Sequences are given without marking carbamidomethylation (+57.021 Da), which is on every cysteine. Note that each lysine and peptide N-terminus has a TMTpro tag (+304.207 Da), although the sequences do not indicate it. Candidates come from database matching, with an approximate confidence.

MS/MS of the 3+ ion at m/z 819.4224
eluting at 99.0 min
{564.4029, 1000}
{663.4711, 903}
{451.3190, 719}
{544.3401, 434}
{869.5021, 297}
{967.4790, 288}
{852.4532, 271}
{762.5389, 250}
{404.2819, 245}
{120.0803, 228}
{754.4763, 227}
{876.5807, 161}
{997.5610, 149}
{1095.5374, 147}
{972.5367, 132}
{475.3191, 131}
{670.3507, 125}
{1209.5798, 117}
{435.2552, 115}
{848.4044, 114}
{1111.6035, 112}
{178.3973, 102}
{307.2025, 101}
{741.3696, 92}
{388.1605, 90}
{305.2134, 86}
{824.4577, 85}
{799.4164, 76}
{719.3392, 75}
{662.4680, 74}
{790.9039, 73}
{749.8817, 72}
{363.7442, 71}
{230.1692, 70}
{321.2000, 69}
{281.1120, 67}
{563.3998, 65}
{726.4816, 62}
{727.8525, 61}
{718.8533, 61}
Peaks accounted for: 451.3190 (y1+ +K) | 564.4029 (y2+ +I) | 663.4711 (y3+ +V) | 762.5389 (y4+ +V) | 876.5807 (y5+ +N) | 404.2819 (b1+ +V) | 475.3191 (b2+ +A) | 852.4532 (b5+ +S(ph)PL) | 967.4790 (b6+ +D) | 1095.5374 (b7+ +Q) | 1209.5798 (b8+ +N) | 544.3401 (b3-H3PO4+) | 754.4763 (b5-H3PO4+) | 869.5021 (b6-H3PO4+) | 997.5610 (b7-H3PO4+) | 1111.6035 (b8-H3PO4+) | 824.4577 (a5+) | 120.0803 (imm. F) | 305.2134 (cleaved tag)
Candidates:
1. VAS(ph)PLDQNGS(ph)FNVVIK [almost certain]
PTMs: phosphorylation on S3 and phosphorylation on S10
Bonds covered: 11 of 15
From protein: MAX gene-associated protein (MGA, Q8IWI9)
Location: 367-382
Species: Homo sapiens
Observed mass: 2455.245 Da
Residues whose order the peaks leave open: S3-L5, G9-F11

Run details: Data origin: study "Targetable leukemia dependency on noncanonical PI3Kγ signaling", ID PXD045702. Source organism: Homo sapiens. Conditions of this sample: extract: phosphopeptide enrichment (Fe-NTA). The digest was prepared with trypsin. Setup: Orbitrap Fusion Lumos, HCD.